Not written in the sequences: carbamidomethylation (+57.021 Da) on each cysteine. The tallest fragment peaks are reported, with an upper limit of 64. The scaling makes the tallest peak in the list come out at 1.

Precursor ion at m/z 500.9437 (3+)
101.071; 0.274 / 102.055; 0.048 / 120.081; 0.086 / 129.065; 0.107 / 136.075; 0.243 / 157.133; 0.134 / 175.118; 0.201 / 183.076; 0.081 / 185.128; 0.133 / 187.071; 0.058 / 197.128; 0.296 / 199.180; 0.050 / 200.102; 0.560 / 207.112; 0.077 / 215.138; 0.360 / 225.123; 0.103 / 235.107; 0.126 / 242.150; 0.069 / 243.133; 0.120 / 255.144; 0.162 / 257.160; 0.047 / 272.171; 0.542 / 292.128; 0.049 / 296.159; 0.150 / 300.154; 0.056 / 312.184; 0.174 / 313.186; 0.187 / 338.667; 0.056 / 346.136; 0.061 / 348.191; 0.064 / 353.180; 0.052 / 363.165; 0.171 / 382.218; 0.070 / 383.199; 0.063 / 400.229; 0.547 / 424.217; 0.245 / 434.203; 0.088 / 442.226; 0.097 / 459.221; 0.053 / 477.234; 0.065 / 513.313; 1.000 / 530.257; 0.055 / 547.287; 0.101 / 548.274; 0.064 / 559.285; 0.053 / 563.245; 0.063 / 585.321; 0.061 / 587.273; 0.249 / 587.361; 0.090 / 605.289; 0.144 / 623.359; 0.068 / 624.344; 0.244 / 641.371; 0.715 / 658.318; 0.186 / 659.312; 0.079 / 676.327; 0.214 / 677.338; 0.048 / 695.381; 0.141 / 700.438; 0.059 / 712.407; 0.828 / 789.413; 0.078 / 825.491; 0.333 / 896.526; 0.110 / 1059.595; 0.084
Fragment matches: y1 +R 175.118, y2 +P 272.171, y3 +Q 400.229, y4 +I 513.313, y4 2+ 257.160, y5 +Q 641.371, y6 +A 712.407, y7 +L 825.491, y8 +A 896.526, y9 +Y 1059.595, b2 +EI 243.133, b4 +AQ 442.226, b5 +Y 605.289, b6 +A 676.327, b7 +L 789.413, y2-NH3 255.144, y3-H2O 382.218, y3-NH3 383.199, y5-NH3 624.344, y6-NH3 695.381, y6-NH3 2+ 348.191, b2-H2O 225.123, b3-H2O 296.159, b4-H2O 424.217, b6-H2O 658.318, a1 102.055, a2 215.138, internal IA-CO 157.133, internal IA 185.128, internal AQ 200.102, internal YA-CO 207.112, internal YA 235.107, internal QI 242.150, internal QY 292.128, internal IAQ 313.186, internal AQY 363.165, internal AQYA 434.203, imm(Q) 101.071, imm(Y) 136.075
Sequence: EIAQYALAQIQPR
Confidence: 0.99
Precursor error: -0.2 ppm
Backbone bonds with an ion: 10 of 12
From protein: COP9 signalosome complex subunit 4 (AXG93_267s1160, A0A176VJ99)
Residues: 164-176
Species: Marchantia polymorpha
Observed mass: 1499.809 Da
Order not shown by the fragments: E1-I2, A3-Q4

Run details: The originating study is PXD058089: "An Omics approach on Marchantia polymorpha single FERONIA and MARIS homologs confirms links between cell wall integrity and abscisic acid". Taxonomy: Marchantia polymorpha. Experimental condition: run type: fraction series; material: thallus with rhizoids; pooled conditions: Tak-1, Tak-2, Mpfer-1, Mpmri-1; extract: strong cation exchange fractionation; fraction: SCX fraction 6. Protein cleavage by trypsin. Data were collected with HCD fragmentation on Q Exactive Plus.